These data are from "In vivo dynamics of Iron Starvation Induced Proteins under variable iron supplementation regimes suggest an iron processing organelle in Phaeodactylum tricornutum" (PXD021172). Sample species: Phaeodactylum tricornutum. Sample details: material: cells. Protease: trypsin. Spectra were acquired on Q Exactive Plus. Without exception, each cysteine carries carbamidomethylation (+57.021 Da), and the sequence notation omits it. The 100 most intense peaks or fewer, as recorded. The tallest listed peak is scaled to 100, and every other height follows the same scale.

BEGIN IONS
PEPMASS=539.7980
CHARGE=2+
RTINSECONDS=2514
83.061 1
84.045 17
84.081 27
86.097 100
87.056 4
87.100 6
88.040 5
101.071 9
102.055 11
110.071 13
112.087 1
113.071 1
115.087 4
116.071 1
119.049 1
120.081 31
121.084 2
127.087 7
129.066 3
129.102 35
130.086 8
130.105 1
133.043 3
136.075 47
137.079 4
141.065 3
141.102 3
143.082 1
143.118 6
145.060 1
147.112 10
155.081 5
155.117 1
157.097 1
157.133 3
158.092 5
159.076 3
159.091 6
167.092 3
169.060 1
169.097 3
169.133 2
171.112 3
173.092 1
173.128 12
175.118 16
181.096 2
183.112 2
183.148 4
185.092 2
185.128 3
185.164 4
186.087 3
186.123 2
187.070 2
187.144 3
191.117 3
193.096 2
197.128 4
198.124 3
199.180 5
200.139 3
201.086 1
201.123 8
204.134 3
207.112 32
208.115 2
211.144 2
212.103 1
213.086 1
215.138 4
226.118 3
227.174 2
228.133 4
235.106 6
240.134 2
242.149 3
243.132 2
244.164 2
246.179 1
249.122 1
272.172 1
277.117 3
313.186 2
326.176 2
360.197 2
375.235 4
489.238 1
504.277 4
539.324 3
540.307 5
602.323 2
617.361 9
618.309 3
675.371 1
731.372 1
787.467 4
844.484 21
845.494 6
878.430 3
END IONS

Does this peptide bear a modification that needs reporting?
No, none.

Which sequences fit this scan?
AYGGILETVR (confidence 99%)

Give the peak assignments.
86.097 imm(L/I); 136.075 imm(Y); 207.112 a2; 844.484 y8; 84.045 imm(E-H2O); 175.118 y1; 173.128 int. TV-CO; 102.055 imm(E); 617.361 y5; 201.123 int. TV; 235.106 b2; 845.494 y8 isotope; 87.100 imm(L/I) isotope; 143.118 int. GI-CO; 199.180 int. IL-CO; 158.092 y1-NH3; 787.467 y7; 375.235 y3; 504.277 y4; 228.133 int. GGI; 215.138 int. LE-CO; 137.079 imm(Y) isotope; 171.112 int. GI; 183.112 int. TV-H2O; 227.174 int. IL; 208.115 a2 isotope; 243.132 int. LE; 112.087 imm(R-NH3)